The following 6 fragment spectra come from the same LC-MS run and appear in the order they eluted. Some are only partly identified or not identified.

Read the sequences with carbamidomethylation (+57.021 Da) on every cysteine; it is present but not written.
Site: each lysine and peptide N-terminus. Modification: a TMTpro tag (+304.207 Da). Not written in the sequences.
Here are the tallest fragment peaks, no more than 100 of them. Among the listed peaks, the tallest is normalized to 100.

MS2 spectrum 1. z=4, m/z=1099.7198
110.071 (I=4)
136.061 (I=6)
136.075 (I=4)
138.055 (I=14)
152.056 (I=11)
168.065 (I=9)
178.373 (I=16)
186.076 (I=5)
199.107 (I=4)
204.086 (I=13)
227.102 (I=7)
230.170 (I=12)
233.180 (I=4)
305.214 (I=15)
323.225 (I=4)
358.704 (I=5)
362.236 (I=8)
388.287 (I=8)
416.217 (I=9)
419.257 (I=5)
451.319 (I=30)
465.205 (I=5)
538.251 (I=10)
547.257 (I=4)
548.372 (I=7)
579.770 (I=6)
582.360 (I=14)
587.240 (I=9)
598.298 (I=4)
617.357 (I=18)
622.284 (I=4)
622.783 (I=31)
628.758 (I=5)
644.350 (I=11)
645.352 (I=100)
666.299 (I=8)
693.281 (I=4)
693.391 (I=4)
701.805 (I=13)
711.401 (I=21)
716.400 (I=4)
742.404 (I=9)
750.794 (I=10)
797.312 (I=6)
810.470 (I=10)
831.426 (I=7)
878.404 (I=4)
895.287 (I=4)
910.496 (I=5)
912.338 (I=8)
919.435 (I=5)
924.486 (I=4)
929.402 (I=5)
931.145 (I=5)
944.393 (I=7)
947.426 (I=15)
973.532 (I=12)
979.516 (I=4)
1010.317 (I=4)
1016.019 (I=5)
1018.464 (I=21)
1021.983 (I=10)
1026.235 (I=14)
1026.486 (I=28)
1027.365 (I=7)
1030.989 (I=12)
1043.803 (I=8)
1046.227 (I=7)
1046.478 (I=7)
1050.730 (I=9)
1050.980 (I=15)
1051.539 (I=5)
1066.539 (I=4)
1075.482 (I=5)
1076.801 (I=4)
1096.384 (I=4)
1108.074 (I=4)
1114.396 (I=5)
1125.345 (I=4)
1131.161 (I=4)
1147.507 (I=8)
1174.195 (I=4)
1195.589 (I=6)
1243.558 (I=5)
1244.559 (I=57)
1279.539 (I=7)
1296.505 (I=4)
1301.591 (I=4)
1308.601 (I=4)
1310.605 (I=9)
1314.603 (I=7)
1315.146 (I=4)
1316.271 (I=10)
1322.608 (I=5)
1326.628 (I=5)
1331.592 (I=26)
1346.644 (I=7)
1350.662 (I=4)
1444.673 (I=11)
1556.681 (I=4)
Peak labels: y1 +K 451.32 | y2 +M 582.36 | y3 +E 711.40 | y4 +V 810.47 | y5 +Y 973.53 | y8 +EED 1346.64 | y11²⁺ +KHD 1016.02 | y12²⁺ +A 1051.54 | y13²⁺ +L 1108.07 | b1 +G 362.24 | b5 929.40 | b5²⁺ 465.21 | b7²⁺ +ED 587.24 | y3-H2O 693.39 | y17-H3PO4²⁺ 1315.15 | y18-H3PO4²⁺ 1350.66 | b4-H3PO4 716.40 | b4-H3PO4²⁺ 358.70 | b5-H3PO4 831.43 | b5-H3PO4²⁺ 416.22 | b7-H3PO4²⁺ 538.25 | b8-H3PO4²⁺ 628.76 | b9-H3PO4²⁺ 693.28 | b10-H3PO4²⁺ 750.79 | imm(H) 110.07 | imm(Y) 136.08 | tag ion 305.21
ID: GRES[Phospho]DEDT[Phospho]EDAS[Phospho]ETDLAKHDEEDYVEMK
Probability correct: 65%
Not ruled out: GRES[Phospho]DEDT[Phospho]EDASET[Phospho]DLAKHDEEDYVEMK, 30%
These differ only in where the modification sits.
From protein: Sin3 histone deacetylase corepressor complex component SDS3 (Suds3, Q8BR65)
Observed mass: 4394.850 Da

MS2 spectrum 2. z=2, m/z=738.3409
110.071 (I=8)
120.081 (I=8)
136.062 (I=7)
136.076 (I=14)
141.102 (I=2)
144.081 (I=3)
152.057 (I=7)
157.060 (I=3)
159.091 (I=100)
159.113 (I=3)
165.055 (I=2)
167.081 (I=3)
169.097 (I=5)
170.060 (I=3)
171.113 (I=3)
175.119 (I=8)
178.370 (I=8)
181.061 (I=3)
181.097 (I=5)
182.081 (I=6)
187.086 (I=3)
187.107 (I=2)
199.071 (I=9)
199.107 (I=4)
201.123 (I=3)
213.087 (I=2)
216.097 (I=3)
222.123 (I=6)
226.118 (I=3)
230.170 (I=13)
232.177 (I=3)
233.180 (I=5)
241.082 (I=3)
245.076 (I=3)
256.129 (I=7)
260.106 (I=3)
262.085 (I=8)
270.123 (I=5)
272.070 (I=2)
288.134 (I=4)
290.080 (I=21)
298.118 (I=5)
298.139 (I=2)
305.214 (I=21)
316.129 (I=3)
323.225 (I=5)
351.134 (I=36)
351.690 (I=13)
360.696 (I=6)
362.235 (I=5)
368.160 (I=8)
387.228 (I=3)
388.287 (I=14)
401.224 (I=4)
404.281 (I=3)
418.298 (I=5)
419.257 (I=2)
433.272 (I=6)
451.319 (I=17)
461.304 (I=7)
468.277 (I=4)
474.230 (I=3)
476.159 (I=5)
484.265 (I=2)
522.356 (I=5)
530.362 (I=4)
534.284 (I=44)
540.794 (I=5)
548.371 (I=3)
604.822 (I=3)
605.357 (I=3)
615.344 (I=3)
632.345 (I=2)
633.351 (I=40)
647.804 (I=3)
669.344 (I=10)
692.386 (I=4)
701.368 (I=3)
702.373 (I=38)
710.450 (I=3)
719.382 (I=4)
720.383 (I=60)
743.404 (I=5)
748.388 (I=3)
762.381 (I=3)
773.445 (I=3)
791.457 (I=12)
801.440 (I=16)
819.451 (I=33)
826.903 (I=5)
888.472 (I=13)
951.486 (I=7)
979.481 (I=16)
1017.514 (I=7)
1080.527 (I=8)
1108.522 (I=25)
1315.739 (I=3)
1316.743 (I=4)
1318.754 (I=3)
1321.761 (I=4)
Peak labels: y1 +Y 182.08 | y2 +W 368.16 | b1 +G 362.24 | b2 +G 419.26 | b3 +D 534.28 | b4 +V 633.35 | b5 +S 720.38 | b6 +V 819.45 | b7 +C 979.48 | b8 +E 1108.52 | b4-H2O 615.34 | b5-H2O 702.37 | b6-H2O 801.44 | a4 605.36 | a5 692.39 | a6 791.46 | a7 951.49 | a8 1080.53 | internal VS-CO 159.11 | internal VS-H2O 169.10 | internal VS 187.11 | internal VC 260.11 | internal CE-CO 262.09 | internal CE-H2O 272.07 | internal EW-CO 288.13 | internal CE 290.08 | internal EW-H2O 298.12 | internal EW 316.13 | internal CEW 476.16 | imm(Y) 136.08 | imm(W) 159.09 | tag ion 305.21
ID: GGDVSVCEWY
Probability correct: 99%
PTMs: only the fixed ones
Chemical formula: C59[13C]7H95N13[15N]2O21S
Error: -3.4 ppm
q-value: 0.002
From protein: Cytochrome c oxidase subunit 6B1 (Cox6b1, P56391)
Observed mass: 1474.667 Da

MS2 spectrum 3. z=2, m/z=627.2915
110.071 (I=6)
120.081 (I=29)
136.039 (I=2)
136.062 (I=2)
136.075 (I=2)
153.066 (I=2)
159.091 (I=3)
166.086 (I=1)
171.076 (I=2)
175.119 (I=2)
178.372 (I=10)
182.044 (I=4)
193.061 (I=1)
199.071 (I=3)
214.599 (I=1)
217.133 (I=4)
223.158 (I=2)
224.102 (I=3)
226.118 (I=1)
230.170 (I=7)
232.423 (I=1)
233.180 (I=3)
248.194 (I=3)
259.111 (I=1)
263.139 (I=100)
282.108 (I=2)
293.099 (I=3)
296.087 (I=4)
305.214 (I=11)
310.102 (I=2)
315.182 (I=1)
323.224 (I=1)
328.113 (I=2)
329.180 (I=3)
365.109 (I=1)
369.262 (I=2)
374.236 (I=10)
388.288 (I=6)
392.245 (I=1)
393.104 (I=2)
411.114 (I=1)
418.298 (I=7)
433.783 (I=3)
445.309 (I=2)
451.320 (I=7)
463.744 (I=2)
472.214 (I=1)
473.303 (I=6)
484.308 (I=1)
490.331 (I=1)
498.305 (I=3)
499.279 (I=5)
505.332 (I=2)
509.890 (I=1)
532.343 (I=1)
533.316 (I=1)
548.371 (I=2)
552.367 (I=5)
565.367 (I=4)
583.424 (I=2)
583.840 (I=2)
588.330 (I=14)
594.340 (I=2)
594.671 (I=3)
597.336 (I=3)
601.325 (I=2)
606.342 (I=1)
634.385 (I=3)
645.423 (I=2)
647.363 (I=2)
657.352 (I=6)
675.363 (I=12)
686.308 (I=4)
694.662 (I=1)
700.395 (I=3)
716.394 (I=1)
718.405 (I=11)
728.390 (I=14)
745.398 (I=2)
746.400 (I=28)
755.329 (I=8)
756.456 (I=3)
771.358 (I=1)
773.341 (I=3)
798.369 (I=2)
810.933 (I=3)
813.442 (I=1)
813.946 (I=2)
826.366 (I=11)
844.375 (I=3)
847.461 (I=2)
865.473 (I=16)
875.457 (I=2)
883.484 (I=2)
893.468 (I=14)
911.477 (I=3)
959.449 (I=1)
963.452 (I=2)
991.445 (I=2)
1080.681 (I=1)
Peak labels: y1 +F 166.09 | y2 +P 263.14 | b1 +S[Phospho] 472.21 | b3 +VD 686.31 | b4 +S 773.34 | b5 +A 844.38 | b6 +F 991.45 | b2-H3PO4 473.30 | b3-H3PO4 588.33 | b4-H3PO4 675.36 | b4-H2O 755.33 | b5-H3PO4 746.40 | b5-H2O 826.37 | b6-H3PO4 893.47 | a6 963.45 | imm(F) 120.08 | tag ion 305.21
ID: S[Phospho]VDSAFPF
Probability correct: 99%
PTMs: phosphorylation on S1
Chemical formula: C49[13C]7H82N9[15N]2O19P
Error: -1.4 ppm
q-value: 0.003
From protein: Cingulin-like protein 1 (Cgnl1, Q6AW69)
Observed mass: 1252.568 Da

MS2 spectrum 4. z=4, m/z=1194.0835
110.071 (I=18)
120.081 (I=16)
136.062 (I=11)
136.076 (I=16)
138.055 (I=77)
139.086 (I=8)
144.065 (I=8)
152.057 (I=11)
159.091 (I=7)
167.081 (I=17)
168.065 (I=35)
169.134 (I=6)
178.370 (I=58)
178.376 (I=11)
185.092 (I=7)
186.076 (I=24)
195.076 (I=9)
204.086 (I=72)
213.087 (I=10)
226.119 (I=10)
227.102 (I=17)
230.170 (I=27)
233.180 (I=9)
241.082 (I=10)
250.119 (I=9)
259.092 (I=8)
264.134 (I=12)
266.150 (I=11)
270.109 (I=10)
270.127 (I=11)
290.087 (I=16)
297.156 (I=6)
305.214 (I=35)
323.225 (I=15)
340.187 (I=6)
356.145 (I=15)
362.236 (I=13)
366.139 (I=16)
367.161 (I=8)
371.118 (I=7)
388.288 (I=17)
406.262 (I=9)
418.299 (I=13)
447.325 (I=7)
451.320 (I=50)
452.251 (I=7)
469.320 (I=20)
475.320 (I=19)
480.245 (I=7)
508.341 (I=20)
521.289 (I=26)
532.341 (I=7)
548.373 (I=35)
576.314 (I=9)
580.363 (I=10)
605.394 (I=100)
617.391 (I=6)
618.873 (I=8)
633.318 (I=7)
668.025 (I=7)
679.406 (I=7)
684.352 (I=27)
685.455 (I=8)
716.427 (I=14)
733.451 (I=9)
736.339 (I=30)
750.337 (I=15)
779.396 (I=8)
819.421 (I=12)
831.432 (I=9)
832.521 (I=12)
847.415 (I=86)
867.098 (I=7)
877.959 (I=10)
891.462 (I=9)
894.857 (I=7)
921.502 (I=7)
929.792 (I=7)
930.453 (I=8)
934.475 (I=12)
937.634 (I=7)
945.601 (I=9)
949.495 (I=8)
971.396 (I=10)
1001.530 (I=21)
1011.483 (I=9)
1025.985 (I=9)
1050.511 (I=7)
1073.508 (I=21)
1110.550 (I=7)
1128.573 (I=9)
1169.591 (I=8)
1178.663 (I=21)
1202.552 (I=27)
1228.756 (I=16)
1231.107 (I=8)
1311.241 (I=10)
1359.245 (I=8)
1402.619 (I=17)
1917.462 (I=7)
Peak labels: y1 +K 451.32 | y2 +G 508.34 | y3 +P 605.39 | y4 +Q 733.45 | y5 +V 832.52 | y6 +I 945.60 | y9 +PSV 1228.76 | y19²⁺ 1178.66 | b1 +T 406.26 | b2 +D 521.29 | b3 +Y 684.35 | b4 +Y 847.42 | b6 +PE 1073.51 | b7 +E 1202.55 | y4-NH3 716.43 | y22-H3PO4²⁺ 1311.24 | b9-H3PO4 1402.62 | a4 819.42 | internal PQA 297.16 | internal PEE 356.15 | imm(H) 110.07 | imm(Y) 136.08 | tag ion 305.21
ID: TDYYPEEMS[Phospho]PPLMNPVS[Phospho]PPQALLQENHPSVIVQPGK selected as M+2
Probability correct: 90%
PTMs: phosphorylation on S9 and phosphorylation on S17
Chemical formula: C195[13C]14H328N46[15N]4O68P2S2
From protein: Krueppel-like factor 3 (Klf3, Q60980)
Observed mass: 4772.305 Da (M+2 peak)

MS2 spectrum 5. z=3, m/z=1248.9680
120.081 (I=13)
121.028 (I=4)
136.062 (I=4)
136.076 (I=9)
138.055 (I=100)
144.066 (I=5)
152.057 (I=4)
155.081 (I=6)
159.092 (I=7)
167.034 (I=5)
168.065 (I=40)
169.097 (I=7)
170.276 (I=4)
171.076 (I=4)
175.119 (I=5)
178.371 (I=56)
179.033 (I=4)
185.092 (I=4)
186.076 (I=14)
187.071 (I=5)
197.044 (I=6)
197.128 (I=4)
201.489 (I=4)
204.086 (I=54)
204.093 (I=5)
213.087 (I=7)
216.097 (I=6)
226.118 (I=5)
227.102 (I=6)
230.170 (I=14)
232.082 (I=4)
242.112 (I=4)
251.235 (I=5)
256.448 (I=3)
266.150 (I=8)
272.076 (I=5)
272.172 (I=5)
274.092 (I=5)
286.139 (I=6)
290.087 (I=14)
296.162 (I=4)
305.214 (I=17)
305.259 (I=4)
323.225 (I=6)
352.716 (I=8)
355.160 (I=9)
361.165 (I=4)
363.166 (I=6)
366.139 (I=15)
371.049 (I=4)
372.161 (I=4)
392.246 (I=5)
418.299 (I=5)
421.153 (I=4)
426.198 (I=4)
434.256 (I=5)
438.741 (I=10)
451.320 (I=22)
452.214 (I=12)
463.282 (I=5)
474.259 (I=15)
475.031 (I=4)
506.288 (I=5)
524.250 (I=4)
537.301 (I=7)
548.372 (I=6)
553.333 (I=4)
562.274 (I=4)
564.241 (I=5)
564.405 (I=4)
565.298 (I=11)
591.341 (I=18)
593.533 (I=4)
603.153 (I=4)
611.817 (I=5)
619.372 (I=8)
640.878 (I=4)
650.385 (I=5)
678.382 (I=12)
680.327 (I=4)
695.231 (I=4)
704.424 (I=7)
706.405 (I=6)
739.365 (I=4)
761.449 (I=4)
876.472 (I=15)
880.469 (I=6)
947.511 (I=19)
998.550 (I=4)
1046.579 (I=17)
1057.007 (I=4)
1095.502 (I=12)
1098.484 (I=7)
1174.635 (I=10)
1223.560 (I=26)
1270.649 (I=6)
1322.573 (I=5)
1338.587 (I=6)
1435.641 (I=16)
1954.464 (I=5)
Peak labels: y1 +R 175.12 | y5 562.27 | y9 1095.50 | y11 +GA 1223.56 | y12 +N[Deamidated] 1338.59 | y13 +P 1435.64 | y20²⁺ 1057.01 | b1 +S 392.25 | b2 +A 463.28 | b3 +Q 591.34 | b4 +L 704.42 | b5 +G 761.45 | b6 +D 876.47 | b7 +A 947.51 | b8 +V 1046.58 | b9 +Q 1174.64 | internal PAG 226.12 | internal PPA 266.15 | internal LGD 286.14 | internal PAGE 355.16 | internal PCY 421.15 | internal PPAGE 452.21 | internal PPAGEI 565.30 | imm(Y) 136.08 | imm(W) 159.09 | tag ion 305.21
ID: SAQLGDAVQLACLPPAGEILPN[Deamidated]GAPCYISGWGR selected as M+1
Probability correct: 90%
PTMs: deamidation on N22
Chemical formula: C159[13C]7H260N42[15N]2O50S2
Observed mass: 3743.882 Da (M+1 peak)

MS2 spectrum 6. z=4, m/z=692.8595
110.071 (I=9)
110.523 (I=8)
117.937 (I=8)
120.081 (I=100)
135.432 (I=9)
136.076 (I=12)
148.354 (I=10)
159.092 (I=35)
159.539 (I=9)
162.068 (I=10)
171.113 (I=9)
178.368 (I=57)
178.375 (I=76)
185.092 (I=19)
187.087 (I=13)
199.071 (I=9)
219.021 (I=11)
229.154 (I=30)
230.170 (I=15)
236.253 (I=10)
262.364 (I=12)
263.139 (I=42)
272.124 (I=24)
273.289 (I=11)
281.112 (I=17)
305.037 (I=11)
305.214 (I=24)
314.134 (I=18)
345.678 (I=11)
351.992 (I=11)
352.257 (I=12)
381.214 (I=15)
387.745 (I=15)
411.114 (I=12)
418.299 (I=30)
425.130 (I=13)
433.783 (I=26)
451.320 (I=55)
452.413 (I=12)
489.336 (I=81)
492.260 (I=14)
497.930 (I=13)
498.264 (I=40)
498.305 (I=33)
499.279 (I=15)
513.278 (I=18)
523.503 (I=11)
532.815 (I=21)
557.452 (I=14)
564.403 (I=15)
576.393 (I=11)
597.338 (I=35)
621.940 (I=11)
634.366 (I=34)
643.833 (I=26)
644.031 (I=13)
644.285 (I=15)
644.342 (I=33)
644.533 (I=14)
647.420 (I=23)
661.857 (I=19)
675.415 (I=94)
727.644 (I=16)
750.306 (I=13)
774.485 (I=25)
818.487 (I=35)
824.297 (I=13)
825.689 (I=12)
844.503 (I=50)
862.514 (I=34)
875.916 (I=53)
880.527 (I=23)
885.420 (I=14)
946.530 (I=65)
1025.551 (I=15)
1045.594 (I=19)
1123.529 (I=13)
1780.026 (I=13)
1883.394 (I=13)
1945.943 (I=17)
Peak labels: y2 +PL 229.15 | y8 880.53 | y11²⁺ +PTD 597.34 | b1 +L 418.30 | b2 +A 489.34 | b3 +W 675.42 | b4 +V 774.49 | b6 +GD 946.53 | b7 +V 1045.59 | y8-H2O 862.51 | a3 647.42 | internal VGD 272.12 | internal PTD 314.13 | imm(F) 120.08 | imm(W) 159.09 | tag ion 305.21
ID: LAWVGDVFTTT[Phospho]PTDPRPLTSPL
Probability correct: 40%
Not ruled out: LAWVGDVFT[Phospho]TTPTDPRPLTSPL, 20%; LAWVGDVFTT[Phospho]TPTDPRPLTSPL, 15%; LAWVGDVFTTTPTDPRPLTS[Phospho]PL, 5%; something unlisted, 20%
These differ only in where the modification sits.
From protein: Protein PRRC2A (Prrc2a, Q7TSC1)
Observed mass: 2767.409 Da

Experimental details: Taxonomy: Mus musculus. Pancreas ground under liquid nitrogen, lysed with SDC, S-trap tryptic digestion, TMTpro 16-plex labelling, Fe-NTA phosphopeptide enrichment, nanoLC Orbitrap Fusion Lumos with FAIMS, DDA hrMS2. Experimental condition: material: pancreas tissue; extract: phosphopeptide enrichment (Fe-NTA). Proteolysis: trypsin. Fragmentation by HCD; spectra measured on Orbitrap Fusion Lumos.